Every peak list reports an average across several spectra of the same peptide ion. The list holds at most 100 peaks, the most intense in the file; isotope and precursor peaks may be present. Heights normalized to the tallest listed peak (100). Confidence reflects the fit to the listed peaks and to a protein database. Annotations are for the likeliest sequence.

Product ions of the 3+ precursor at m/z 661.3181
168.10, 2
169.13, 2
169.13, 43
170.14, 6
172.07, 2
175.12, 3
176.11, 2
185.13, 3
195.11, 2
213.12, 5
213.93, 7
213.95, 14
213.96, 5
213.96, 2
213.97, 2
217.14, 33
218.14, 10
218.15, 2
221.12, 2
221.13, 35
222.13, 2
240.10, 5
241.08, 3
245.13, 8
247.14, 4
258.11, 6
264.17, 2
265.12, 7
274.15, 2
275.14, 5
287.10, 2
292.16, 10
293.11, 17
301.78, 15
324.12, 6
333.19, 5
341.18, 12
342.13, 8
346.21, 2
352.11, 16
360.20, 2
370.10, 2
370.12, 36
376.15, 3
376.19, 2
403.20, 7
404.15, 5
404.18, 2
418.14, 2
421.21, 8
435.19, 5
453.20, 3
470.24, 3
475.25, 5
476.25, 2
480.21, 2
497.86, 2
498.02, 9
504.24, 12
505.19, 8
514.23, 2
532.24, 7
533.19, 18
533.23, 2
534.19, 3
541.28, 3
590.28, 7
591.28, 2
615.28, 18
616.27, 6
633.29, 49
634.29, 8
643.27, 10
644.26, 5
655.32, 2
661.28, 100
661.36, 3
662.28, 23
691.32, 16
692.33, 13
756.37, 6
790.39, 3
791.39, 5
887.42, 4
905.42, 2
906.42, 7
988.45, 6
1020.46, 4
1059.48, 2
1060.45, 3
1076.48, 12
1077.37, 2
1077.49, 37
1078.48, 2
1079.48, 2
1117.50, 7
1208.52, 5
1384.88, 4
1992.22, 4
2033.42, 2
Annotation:
175.12  y1 +R
333.19  y3 +SA
470.24  y4 +H
541.28  y5 +A
655.32  y6 +N
756.37  y7 +T
887.42  y8 +M
988.45  y9 +T
1117.50  y10 +E
Leading candidate: ASKTFTTQETMTNAHSAR
P(correct): 90%
Competing matches: nothing close
Elemental formula: C81H132N26O30S; Bond coverage: 9 of 17; Protein match: Glucose-6-phosphate isomerase (pgi, P0A6T1); Residues the ladder does not order: A1-Q8, S16-A17

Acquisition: Sample source (organism): Escherichia coli. The fragmentation method was HCD.